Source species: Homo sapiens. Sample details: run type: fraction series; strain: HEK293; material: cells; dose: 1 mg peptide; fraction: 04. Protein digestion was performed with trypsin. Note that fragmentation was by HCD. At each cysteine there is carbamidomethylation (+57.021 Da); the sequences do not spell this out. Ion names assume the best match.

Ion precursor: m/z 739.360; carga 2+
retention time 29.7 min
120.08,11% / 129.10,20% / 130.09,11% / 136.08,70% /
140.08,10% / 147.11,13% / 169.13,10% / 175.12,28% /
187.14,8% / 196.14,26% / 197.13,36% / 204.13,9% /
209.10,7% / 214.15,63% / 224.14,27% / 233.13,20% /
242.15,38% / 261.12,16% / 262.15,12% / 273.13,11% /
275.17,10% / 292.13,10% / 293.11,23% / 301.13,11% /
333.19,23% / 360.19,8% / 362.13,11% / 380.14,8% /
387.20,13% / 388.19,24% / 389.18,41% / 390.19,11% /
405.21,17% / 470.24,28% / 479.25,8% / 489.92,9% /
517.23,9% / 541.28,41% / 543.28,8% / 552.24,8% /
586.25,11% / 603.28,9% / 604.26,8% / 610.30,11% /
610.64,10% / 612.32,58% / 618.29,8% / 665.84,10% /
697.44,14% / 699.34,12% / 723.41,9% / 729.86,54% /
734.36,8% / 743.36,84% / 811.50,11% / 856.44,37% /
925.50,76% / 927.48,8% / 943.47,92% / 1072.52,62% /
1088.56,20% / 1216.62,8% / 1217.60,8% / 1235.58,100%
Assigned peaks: 175.12 (y1 +R), 262.15 (y2 +S), 333.19 (y3 +A), 470.24 (y4 +H), 541.28 (y5 +A), 612.32 (y6 +A), 743.36 (y7 +M), 856.44 (y8 +L), 943.47 (y9 +S), 1072.52 (y10 +E), 1235.58 (y11 +Y), 618.29 (y11 2+), 242.15 (b2 +QL), 405.21 (b3 +Y), 734.36 (b6 +ESL), 224.14 (b2-H2O), 387.20 (b3-H2O), 388.19 (b3-NH3), 517.23 (b4-NH3), 603.28 (b5-H2O), 214.15 (a2), 729.86 (precursor-H2O 2+), 209.10 (int AH), 293.11 (int YE), 362.13 (int YES-H2O), 380.14 (int YES), 136.08 (immonium Y)
Rank 1: QLYESLMAAHASR with an M+1 precursor (prob. 90%)
Intensity explained: 64%
Bond coverage: 11 of 12
Protein: Protein MIX23 (MIX23, Q4VC31)
Residues: 55-67
Taxon: Homo sapiens
Observed mass: 1476.705 Da (M+1 peak)
Residues whose order the peaks leave open: Q1-L2